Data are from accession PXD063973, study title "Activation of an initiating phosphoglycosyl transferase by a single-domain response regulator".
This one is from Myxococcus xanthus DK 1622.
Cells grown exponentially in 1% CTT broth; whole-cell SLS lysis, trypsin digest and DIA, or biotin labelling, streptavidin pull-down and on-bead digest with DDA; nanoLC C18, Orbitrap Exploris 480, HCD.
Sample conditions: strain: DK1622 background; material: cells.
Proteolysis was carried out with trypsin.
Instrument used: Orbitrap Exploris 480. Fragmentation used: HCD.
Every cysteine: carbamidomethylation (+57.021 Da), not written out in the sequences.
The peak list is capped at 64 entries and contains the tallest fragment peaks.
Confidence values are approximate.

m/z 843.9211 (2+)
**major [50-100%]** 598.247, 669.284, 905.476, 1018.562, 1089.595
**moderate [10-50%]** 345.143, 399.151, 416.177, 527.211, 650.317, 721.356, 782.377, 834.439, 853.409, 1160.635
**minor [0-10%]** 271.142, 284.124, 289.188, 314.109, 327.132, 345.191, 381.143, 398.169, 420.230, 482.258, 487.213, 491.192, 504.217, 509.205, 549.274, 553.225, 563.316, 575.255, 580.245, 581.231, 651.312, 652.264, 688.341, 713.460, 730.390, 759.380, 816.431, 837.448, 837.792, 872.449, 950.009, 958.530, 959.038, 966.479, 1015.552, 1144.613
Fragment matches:
ion	m/z
int(QAA)	271.142
b3	284.124
y3	289.188
int(TDQ-H2O)	327.132
int(TDQ)	345.143
b4-H2O	381.143
b4	399.151
int(ATDQ)	416.177
y4	420.230
b5-H2O	509.205
b5	527.211
y5	549.274
b6	598.247
y6	650.317
b7-NH3	652.264
b7	669.284
y7	721.356
y8-H2O	816.431
y8	834.439
b9	853.409
y9	905.476
y10	1018.562
y11	1089.595
y12	1160.635
Proposed sequence: [Gln->pyro-Glu]-QATDQAALALATEMAAK - 99%
PTMs: cyclisation to pyroglutamate on the N-terminus | Molecular formula: C71H119N19O26S | Calculated monoisotopic mass: 1685.8294 Da | Precursor mass error: -1.1 ppm | Cleavages seen: 12 of 16 | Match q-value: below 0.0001 | Protein match: Lipoprotein (MXAN_4900, Q1D2R6) | Precursor neutral mass: 1685.828 Da